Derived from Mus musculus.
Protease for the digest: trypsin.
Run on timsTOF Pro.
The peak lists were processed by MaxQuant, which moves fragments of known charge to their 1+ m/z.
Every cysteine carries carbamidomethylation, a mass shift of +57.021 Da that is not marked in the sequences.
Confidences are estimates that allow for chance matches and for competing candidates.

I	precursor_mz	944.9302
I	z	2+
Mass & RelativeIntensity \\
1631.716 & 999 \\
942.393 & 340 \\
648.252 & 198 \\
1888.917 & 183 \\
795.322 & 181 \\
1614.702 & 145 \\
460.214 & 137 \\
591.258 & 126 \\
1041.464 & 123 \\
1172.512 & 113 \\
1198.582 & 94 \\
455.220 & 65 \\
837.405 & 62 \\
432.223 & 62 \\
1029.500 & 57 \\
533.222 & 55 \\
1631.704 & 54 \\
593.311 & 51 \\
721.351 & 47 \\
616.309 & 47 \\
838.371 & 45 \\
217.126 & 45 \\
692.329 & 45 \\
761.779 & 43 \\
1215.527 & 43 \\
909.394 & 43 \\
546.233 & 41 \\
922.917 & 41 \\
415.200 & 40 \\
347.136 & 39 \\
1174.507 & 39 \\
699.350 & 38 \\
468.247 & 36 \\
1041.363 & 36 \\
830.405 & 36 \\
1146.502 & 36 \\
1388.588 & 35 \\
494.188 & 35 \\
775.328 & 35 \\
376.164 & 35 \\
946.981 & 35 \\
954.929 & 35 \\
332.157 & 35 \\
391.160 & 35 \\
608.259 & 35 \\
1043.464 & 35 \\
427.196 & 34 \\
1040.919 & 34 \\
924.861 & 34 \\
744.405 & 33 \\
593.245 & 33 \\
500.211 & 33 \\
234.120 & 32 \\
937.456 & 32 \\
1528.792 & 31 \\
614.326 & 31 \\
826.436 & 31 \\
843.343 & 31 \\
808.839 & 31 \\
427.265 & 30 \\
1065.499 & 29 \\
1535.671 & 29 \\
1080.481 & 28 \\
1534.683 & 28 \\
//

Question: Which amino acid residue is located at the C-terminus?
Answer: Arginine (R)

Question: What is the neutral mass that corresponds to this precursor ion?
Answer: The expression (m/z − 1.00728) × 2 evaluates to 1887.846 Da.

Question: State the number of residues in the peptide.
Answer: It contains 16 residues.

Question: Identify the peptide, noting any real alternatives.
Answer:
1) TGVPFSQMVFFDDENR	0.99

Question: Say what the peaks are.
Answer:
347.136: int SQM
533.222: y4
591.258: int PFSQM
648.252: y5
699.350: b7-H2O
795.322: y6
942.393: y7
1041.464: y8
1172.512: y9
1534.683: y12
1614.702: y13-NH3
1631.716: y13

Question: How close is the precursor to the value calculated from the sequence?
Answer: By calculation the m/z is 944.9304, which means an error of -0.2 ppm.